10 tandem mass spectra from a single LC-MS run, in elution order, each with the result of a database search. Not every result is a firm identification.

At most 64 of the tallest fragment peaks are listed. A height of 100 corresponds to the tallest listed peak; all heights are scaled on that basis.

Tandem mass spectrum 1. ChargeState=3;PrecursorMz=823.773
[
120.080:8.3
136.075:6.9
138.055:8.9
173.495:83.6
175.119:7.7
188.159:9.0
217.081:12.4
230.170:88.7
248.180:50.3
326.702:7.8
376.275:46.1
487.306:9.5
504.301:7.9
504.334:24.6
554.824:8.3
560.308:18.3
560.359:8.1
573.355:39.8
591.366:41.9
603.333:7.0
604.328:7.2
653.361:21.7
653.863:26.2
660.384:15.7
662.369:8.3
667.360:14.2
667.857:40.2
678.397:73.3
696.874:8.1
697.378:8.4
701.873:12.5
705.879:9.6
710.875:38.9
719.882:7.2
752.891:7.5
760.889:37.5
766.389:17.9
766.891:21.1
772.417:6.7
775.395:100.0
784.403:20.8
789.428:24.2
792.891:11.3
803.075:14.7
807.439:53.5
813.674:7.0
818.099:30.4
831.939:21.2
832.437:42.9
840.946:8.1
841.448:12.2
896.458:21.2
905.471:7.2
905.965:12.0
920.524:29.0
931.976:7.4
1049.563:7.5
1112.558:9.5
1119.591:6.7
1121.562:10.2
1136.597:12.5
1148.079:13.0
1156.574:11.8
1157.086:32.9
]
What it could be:
- [+229.1629]-QK[+229.1629]YEE[-18.0106]SQSELESSQK[+229.1629] - 0.60
- [+229.1629]-QK[+229.1629]YEES[-18.0106]QSELESSQK[+229.1629] - 0.15
- [+229.1629]-QK[+229.1629]YE[-18.0106]ESQSELESSQK[+229.1629] - 0.10
Same sequence; the site is what is uncertain.
Fragment assignments (first sequence):
376.275,y1
504.334,y2
591.366,y3
678.397,y4
807.439,y5
920.524,y6
1049.563,y7
1136.597,y8
504.301,b4^2
603.333,b6^2
667.360,b7^2
710.875,b8^2
775.395,b9^2
831.939,b10^2
896.458,b11^2
487.306,y2-NH3
573.355,y3-H2O
660.384,y4-H2O
789.428,y5-H2O
701.873,b8-H2O^2
766.389,b9-H2O^2
766.891,b9-NH3^2
818.099,prec-NH3^3
217.081,internal-SE
136.075,imm. Y
230.170,intact tag

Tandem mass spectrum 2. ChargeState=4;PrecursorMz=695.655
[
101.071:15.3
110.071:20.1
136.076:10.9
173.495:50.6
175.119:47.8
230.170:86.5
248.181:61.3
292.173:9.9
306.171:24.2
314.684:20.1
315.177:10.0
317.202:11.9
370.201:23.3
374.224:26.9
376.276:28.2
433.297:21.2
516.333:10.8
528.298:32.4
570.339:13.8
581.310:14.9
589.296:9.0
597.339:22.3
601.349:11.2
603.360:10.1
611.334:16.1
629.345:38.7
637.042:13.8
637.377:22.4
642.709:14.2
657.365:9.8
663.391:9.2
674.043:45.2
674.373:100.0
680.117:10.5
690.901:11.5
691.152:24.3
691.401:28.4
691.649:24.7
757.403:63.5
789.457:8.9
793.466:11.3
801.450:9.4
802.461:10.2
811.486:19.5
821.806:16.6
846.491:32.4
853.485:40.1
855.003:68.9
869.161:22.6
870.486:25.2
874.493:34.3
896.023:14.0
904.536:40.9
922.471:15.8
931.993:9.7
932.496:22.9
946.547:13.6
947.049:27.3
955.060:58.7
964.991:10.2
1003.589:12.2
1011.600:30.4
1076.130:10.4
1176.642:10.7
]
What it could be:
- [+229.1629]-SGPGTQLTVSAK[+229.1629]PSRPVVSGPAAR picked at isotope +1 - 0.99
Molecular formula: C115[13C]8H210N34[15N]2O36; Bonds covered: 13 of 23; Protein: Signal-regulatory protein beta 1 (SIRPB1, A0A0B8RZ60)
Fragment assignments:
175.119,y1
657.365,y7
853.485,y9
597.339,y12^2
811.486,y14^2
855.003,y15^2
570.339,y15^3
904.536,y16^2
603.360,y16^3
955.060,y17^2
637.042,y17^3
1011.600,y18^2
802.461,y22^3
317.202,b1
374.224,b2
528.298,b4
629.345,b5
757.403,b6
870.486,b7
793.466,b12^2
642.709,b15^3
1176.642,y12-NH3
846.491,y15-NH3^2
896.023,y16-NH3^2
946.547,y17-NH3^2
611.334,b5-H2O
601.349,a5
690.901,prec-H2O^4
691.152,prec-NH3^4
516.333,internal-SAK[+229.1629]
101.071,imm. Q
230.170,intact tag
637.377,y17^3 isotope
691.401,prec-NH3^4 isotope
691.649,prec-NH3^4 2nd isotope
947.049,y17-NH3^2 isotope

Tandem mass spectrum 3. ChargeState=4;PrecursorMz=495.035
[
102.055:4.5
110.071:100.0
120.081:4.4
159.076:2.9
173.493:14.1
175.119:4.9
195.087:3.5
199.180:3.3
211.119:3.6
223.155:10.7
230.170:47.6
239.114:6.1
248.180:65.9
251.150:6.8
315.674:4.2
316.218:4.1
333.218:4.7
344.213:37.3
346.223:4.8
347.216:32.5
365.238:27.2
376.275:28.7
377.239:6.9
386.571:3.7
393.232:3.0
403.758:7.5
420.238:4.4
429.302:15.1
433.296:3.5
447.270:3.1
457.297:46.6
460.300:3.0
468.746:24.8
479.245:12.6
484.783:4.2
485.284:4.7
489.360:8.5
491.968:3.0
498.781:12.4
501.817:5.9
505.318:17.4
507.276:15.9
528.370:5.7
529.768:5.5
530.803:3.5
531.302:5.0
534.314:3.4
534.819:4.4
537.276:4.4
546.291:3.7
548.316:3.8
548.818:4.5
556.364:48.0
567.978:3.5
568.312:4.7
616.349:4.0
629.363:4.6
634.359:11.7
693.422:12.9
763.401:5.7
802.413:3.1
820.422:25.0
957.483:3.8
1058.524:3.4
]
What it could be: unknown

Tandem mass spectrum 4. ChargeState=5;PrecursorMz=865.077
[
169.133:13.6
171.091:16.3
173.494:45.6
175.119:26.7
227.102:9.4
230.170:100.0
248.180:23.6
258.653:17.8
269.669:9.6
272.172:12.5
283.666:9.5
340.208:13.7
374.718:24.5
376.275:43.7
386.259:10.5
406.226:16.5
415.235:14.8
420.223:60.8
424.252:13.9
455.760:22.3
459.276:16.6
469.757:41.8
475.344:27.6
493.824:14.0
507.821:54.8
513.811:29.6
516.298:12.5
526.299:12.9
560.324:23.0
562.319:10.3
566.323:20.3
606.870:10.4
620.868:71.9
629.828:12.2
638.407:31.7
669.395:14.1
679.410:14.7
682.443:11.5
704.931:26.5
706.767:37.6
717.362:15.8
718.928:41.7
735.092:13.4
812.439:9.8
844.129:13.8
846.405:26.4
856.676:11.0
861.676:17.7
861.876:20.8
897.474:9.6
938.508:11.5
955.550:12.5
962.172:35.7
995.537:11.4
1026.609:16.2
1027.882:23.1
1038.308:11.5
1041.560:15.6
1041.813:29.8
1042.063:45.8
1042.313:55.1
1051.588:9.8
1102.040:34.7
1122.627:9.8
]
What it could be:
- [+229.1629]-ASATPK[+229.1629]PEPVPVQK[+229.1629]PTVTSVC[+57.0215]AETAQELAEGQRR picked at isotope +1 - 0.90
Molecular formula: C178[13C]12H318N49[15N]3O59S; Bonds covered: 11 of 33; Protein: PDZ and LIM domain 5 (PDLIM5, A0A8D1KNL1)
Fragment assignments:
175.119,y1
516.298,y4
258.653,y4^2
415.235,y7^2
629.828,y11^2
420.223,y11^3
1102.040,y20^2
962.172,y24^3
459.276,b3
560.324,b4
507.821,b6^2
620.868,b8^2
669.395,b9^2
718.928,b10^2
706.767,b14^3
812.439,y7-NH3
406.226,y7-H2O^2
424.252,internal-VPVQ
682.443,internal-PVQK[+229.1629]
230.170,intact tag

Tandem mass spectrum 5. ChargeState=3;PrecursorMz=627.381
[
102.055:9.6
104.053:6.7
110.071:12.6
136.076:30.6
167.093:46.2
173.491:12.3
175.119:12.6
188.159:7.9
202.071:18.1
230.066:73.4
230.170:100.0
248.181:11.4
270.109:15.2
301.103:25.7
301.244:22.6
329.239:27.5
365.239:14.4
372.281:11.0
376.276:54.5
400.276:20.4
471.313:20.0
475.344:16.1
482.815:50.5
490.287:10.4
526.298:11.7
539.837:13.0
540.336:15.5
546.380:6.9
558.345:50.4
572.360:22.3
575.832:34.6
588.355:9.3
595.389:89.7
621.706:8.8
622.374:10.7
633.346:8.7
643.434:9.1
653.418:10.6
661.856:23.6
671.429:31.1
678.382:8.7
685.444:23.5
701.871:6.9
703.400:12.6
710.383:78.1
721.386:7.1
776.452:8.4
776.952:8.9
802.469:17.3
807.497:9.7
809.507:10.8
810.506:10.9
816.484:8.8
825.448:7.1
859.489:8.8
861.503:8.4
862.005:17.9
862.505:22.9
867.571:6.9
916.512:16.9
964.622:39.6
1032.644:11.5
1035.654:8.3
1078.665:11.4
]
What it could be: no confident match

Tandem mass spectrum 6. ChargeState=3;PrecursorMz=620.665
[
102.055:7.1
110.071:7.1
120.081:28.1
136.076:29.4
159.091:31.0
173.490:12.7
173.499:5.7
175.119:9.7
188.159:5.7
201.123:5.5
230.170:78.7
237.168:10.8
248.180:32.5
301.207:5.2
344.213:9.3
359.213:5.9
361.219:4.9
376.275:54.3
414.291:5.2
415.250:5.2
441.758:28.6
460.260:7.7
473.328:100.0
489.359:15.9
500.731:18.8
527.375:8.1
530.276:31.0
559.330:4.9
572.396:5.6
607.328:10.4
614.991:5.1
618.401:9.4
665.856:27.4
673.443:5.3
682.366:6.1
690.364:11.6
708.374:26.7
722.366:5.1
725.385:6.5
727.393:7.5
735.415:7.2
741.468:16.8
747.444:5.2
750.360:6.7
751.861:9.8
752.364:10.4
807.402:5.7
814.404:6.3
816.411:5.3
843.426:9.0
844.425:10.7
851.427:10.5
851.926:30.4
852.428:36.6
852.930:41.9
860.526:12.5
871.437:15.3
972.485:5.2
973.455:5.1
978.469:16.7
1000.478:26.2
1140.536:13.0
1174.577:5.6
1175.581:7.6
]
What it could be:
- [+229.1629]-NADGYIDLEELK[+229.1629] with a sodium ion in place of a proton (+21.982 Da); the site is not settled - 0.90
Protein: Troponin C, slow skeletal and cardiac muscles (TNNC1, P63317)
Fragment assignments:
376.275,y1
489.359,y2
618.401,y3
441.758,y5^2
665.856,y9^2
344.213,b1
415.250,b2
530.276,b3
750.360,b5
978.469,b7
722.366,a5
614.991,prec-NH3^3
102.055,imm. E
136.076,imm. Y
230.170,intact tag

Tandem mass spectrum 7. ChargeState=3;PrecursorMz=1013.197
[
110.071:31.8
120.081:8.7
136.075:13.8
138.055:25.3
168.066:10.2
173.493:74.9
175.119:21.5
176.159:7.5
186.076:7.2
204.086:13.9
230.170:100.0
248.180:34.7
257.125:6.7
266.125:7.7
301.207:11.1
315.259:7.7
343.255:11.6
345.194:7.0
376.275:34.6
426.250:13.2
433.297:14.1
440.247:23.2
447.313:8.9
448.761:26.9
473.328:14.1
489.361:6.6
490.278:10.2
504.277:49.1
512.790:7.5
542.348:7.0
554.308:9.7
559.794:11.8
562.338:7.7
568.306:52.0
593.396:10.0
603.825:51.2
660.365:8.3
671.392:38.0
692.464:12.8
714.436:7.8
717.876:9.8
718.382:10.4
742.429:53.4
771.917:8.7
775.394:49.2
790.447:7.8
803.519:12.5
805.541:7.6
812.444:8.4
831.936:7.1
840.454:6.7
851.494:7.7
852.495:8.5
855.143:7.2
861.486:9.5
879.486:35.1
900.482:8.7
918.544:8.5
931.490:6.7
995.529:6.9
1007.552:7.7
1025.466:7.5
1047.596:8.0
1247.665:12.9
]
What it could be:
- [+229.1629]-ALQEAHQQALDDLQAEEDK[+229.1629]VNTL - 0.99
Molecular formula: C124[13C]8H215N33[15N]2O46; Bonds covered: 17 of 22; Cleavage: one end was not made by the enzyme
Fragment assignments:
803.519,y5
918.544,y6
1047.596,y7
1247.665,y9
301.207,b1
542.348,b3
671.392,b4
742.429,b5
879.486,b6
440.247,b6^2
1007.552,b7
504.277,b7^2
568.306,b8^2
603.825,b9^2
660.365,b10^2
717.876,b11^2
775.394,b12^2
831.936,b13^2
931.490,b15^2
559.794,b8-NH3^2
714.436,a5
851.494,a6
257.125,internal-QQ
266.125,internal-HQ
110.071,imm. H
230.170,intact tag
718.382,b11^2 isotope

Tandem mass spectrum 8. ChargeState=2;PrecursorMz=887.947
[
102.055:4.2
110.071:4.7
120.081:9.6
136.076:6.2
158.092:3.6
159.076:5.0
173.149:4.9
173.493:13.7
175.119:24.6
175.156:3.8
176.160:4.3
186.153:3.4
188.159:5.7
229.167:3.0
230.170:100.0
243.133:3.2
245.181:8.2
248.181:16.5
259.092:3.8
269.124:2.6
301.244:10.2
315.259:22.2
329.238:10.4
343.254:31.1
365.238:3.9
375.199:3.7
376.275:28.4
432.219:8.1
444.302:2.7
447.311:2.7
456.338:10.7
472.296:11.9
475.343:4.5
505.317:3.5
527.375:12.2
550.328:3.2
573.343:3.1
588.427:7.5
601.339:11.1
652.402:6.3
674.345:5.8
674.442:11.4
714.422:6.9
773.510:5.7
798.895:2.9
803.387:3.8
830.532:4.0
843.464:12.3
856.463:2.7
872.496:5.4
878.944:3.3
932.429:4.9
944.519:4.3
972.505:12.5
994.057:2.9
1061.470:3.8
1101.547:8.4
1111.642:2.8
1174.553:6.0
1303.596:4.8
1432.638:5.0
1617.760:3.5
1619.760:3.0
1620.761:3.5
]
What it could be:
- [+229.1629]-IEELEEEIEAE[+57.0215]R - 0.30
- [+229.1629]-IEELEEELEAE[+57.0215]R - 0.30
- [+229.1629]-IEELEEEIE[+57.0215]AER - 0.10
Fragment assignments (first sequence):
175.119,y1
432.219,y3
674.345,y5
803.387,y6
932.429,y7
1061.470,y8
1174.553,y9
1303.596,y10
1432.638,y11
343.254,b1
472.296,b2
601.339,b3
714.422,b4
843.464,b5
972.505,b6
1101.547,b7
158.092,y1-NH3
315.259,a1
444.302,a2
573.343,a3
878.944,prec-H2O^2
102.055,imm. E
230.170,intact tag

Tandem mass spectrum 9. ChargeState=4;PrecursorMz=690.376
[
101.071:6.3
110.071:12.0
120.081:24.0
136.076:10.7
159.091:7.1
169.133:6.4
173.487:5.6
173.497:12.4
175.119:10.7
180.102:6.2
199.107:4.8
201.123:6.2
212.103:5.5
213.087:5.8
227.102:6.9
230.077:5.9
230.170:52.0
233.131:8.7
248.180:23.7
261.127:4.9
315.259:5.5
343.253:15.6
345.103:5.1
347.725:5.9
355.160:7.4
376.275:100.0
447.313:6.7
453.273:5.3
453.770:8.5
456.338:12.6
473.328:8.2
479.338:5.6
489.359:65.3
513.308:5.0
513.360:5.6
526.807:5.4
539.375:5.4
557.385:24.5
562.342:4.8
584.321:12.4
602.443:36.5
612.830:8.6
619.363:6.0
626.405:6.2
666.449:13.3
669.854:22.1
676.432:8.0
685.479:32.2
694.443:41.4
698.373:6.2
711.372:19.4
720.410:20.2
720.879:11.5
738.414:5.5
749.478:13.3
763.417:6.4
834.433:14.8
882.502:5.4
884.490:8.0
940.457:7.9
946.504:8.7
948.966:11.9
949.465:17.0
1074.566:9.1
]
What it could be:
- [+229.1629]-IITHPNFN[+0.9840]GNTLDNDIM[+15.9949]LIK[+229.1629] - 0.98
Molecular formula: C117[13C]8H202N28[15N]2O37S; Bonds covered: 15 of 19
Fragment assignments:
376.275,y1
489.359,y2
602.443,y3
749.478,y4
343.253,b1
456.338,b2
557.385,b3
694.443,b4
347.725,b4^2
453.273,b6^2
526.807,b7^2
584.321,b8^2
612.830,b9^2
669.854,b10^2
834.433,b13^2
948.966,b15^2
685.479,y4-CH4SO
539.375,b3-H2O
676.432,b4-H2O
711.372,b11-H2O^2
940.457,b15-NH3^2
315.259,a1
666.449,a4
212.103,internal-PN
230.077,internal-DN
233.131,internal-IM[+15.9949]-CO
261.127,internal-IM[+15.9949]
345.103,internal-DND
110.071,imm. H
120.081,imm. F
230.170,intact tag
949.465,b15^2 isotope

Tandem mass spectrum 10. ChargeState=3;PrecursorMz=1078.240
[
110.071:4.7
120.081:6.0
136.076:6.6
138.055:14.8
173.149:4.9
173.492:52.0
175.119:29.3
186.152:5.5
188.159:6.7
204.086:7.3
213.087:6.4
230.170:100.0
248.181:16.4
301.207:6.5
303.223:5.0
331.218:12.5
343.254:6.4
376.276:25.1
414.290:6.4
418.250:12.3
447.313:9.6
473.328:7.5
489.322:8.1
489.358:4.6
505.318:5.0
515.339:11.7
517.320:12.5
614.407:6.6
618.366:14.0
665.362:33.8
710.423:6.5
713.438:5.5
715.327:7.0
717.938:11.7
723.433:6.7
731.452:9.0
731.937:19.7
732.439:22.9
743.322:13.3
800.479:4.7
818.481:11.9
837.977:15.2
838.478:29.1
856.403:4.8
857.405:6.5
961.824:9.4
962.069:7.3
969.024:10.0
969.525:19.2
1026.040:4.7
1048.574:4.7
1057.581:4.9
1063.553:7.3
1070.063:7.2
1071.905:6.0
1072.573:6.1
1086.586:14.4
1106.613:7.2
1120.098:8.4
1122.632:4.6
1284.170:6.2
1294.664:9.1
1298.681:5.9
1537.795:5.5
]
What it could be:
- [+229.1629]-TSVTLSWTK[+229.1629]PDFDGGSVITDYVVER picked at isotope +2 - 0.99
Molecular formula: C140[13C]8H230N32[15N]2O46; Bonds covered: 13 of 24
Fragment assignments:
175.119,y1
665.362,y5
1294.664,y12
1063.553,y17^2
331.218,b1
418.250,b2
517.320,b3
618.366,b4
731.452,b5
818.481,b6
731.937,b9^2
837.977,b11^2
969.024,b13^2
1026.040,b15^2
713.438,b5-H2O
800.479,b6-H2O
303.223,a1
489.322,a3
1071.905,prec-NH3^3
120.081,imm. F
136.076,imm. Y
230.170,intact tag
732.439,b9^2 isotope
838.478,b11^2 isotope
969.525,b13^2 isotope

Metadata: Biological source: Sus scrofa domesticus. The study asks how low cumulative doses of doxorubicin affect the myocardium of pigs with pre-existing left ventricular pressure overload from aortic banding. Sixteen pigs were split into control, doxorubicin, banding and banding plus doxorubicin groups, and the heart tissue was analysed by TMT10plex quantitative proteomics, with groups mixed within each multiplex run. Myocardial proteins were digested with trypsin on 30K filters and labelled with TMT10plex. Peptides were separated on a 50 cm C18 nano-column with a 300 min gradient and analysed on an Orbitrap Fusion by DDA with HCD fragmentation. Recorded for this sample: strain: Large White; material: myocardial tissue. Cleaved with trypsin. Tandem mass spectra were obtained on Orbitrap Fusion by means of HCD fragmentation.